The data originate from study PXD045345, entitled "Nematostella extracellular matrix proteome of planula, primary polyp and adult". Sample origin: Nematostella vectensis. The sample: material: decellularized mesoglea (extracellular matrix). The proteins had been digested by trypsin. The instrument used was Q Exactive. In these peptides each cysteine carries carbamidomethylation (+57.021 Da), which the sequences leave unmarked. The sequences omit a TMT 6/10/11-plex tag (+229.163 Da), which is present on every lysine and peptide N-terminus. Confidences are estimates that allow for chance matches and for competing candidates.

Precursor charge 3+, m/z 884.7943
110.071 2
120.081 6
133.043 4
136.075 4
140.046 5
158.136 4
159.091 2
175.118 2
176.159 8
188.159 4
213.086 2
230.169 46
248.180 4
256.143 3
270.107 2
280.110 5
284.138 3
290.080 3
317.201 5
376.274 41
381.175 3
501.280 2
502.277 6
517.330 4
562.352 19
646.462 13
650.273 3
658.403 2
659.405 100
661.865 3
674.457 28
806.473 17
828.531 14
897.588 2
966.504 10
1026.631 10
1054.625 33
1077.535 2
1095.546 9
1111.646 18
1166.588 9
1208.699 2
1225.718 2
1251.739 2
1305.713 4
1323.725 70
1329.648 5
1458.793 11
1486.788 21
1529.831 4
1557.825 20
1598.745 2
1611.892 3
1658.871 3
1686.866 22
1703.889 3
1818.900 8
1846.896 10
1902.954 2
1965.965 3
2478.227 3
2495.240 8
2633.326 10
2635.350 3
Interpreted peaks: y1 at 376.27, y2 at 562.35, y3 at 659.41, y4 at 806.47, y5 at 966.50, y6 at 1095.55, y7 at 1166.59, y8 at 1329.65, y11 at 1598.75, b1 at 317.20, b2 at 674.46, b4 at 828.53, b6 at 1054.63, b7 at 1111.65, b8 at 1208.70, b9 at 1323.73, b10 at 1486.79, b11 at 1557.83, b12 at 1686.87, b13 at 1846.90, y6-18 at 1077.54, b9-18 at 1305.71, a2 at 646.46, a6 at 1026.63, a10 at 1458.79, a11 at 1529.83, a12 at 1658.87, a13 at 1818.90, internal PD at 213.09, internal PW-28 at 256.14, internal GPD at 270.11, internal PW at 284.14, internal EC at 290.08, internal PGPE at 381.18, imm F at 120.08, imm C(cam) at 133.04, imm Y at 136.08, imm W at 159.09, tag ion at 230.17
Matches: {"SKPGPEGPDYAECFPWK": "confident, 99%"}
Theoretical neutral mass: 2651.3662 Da | Intensity explained: 86% | Cleavages seen: 14 of 16 | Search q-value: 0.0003 | Protein: Folate receptor-like domain-containing protein (NEMVEDRAFT_v1g237742, A7REX3) | Residues: 25-41 | Observed mass: 2651.361 Da | Stretches of unproven order: P3-G4, P5-E6